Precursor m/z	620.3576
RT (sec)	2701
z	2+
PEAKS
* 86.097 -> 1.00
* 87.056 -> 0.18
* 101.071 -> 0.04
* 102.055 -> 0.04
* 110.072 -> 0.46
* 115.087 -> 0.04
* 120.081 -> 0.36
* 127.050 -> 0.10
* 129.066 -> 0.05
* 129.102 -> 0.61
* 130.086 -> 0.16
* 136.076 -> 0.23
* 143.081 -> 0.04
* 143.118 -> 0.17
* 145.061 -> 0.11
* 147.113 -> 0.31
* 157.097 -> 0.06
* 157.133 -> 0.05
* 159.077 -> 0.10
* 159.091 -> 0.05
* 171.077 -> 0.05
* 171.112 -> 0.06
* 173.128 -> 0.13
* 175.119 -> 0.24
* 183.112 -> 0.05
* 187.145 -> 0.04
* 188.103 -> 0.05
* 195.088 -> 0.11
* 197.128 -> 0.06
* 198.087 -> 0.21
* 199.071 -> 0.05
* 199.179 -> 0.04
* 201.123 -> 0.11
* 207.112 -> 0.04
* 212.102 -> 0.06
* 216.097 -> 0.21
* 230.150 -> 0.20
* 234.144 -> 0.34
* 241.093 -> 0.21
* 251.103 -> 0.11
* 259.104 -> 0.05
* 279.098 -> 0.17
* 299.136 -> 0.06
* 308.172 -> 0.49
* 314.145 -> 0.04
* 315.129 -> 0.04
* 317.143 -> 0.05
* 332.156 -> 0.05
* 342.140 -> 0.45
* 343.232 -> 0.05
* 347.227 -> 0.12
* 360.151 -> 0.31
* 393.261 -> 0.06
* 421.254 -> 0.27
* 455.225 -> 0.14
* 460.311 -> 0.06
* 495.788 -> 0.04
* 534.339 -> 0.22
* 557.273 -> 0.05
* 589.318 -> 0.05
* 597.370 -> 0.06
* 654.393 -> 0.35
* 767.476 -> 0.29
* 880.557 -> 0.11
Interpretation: (carb)-TNTLLGHLISK (0.99)
Precursor error: +1.9 ppm
Bonds covered: 10 of 10
Precursor neutral mass: 1238.701 Da
Order not shown by the fragments: none
Fragment assignments: y1 = 147.113, y2 = 234.144, y3 = 347.227, y4 = 460.311, y5 = 597.370, y6 = 654.393, y7 = 767.476, y8 = 880.557, b1 = 145.061, b2 = 259.104, b3 = 360.151, y1-H2O = 129.102, y1-NH3 = 130.086, b2-H2O = 241.093, b3-H2O = 342.140, b4-H2O = 455.225, a3 = 332.156, int(LG-CO) = 143.118, int(LG) = 171.112, int(IS-CO) = 173.128, int(IS-H2O) = 183.112, int(NT-CO) = 188.103, int(GH) = 195.088, int(NT-H2O) = 198.087, int(IS) = 201.123, int(NT) = 216.097, int(LGH) = 308.172, int(LLGH) = 421.254, immonium L/I = 86.097, immonium N = 87.056, immonium H = 110.072

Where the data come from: The sample was prepared from Homo sapiens. Recorded for this sample: material: lung tissue; clinical group: adjacent non-tumor lung; method: label-free LC-MS/MS, Q Exactive, basic reversed-phase fractionation; fraction: bRPLC fraction 11. Peptides were generated by digestion with trypsin. The fragmentation method was HCD.